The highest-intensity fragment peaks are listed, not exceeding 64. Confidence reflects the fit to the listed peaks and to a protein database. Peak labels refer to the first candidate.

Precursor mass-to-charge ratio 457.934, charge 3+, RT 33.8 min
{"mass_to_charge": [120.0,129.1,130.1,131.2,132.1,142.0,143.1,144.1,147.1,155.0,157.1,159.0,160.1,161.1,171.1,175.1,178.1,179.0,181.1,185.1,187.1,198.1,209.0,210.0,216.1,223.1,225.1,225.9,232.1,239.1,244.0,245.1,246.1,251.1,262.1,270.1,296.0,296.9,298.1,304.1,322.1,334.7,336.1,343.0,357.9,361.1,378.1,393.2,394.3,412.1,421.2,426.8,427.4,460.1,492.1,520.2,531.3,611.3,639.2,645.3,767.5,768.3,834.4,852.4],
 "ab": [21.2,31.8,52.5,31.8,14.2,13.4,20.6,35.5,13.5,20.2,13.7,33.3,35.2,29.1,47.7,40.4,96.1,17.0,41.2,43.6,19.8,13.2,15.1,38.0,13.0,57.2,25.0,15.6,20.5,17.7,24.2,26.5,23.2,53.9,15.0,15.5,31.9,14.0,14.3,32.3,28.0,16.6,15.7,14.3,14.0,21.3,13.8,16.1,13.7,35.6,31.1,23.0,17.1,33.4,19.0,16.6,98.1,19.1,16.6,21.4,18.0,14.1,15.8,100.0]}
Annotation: 157.1 -> y1-H2O; 175.1 -> y1; 181.1 -> y3²⁺; 223.1 -> a2; 244.0 -> y2-H2O; 245.1 -> y2-NH3; 251.1 -> b2; 262.1 -> y2; 322.1 -> b3; 334.7 -> y6²⁺; 361.1 -> y3; 378.1 -> y7²⁺; 412.1 -> y12³⁺ or b8-H2O²⁺; 421.2 -> b4 or b8²⁺; 426.8 -> y8²⁺; 460.1 -> y4; 520.2 -> b5; 531.3 -> y5; 852.4 -> y8
ID: HLAVVPSHAVVSR
Probability correct: 0.99
Other contenders: none found
Mods: none; Monoisotopic mass: 1370.7783 Da; Matched intensity: 39%; Bond coverage: 10 of 12; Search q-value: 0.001; Observed mass: 1370.780 Da; Peptide ends: one end was not made by the enzyme; Residues the ladder does not order: H1-L2

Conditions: Digestion protease: trypsin. MS/MS fragmentation: HCD. The fragment scans are low resolution (about ±0.5 m/z).